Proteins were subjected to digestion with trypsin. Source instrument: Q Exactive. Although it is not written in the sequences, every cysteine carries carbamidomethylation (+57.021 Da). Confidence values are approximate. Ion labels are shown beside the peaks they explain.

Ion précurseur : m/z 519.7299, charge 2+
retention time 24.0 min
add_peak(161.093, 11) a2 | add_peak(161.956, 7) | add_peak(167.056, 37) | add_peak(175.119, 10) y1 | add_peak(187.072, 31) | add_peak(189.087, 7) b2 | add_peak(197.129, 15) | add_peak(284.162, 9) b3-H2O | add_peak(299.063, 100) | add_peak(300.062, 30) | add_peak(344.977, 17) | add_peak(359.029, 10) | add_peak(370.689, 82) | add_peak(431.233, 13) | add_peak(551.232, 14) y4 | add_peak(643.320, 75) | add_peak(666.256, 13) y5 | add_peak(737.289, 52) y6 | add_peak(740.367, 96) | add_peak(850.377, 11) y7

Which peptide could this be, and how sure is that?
{"TSLADCSER": "99%"}

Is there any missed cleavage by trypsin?
Missed sites: 0.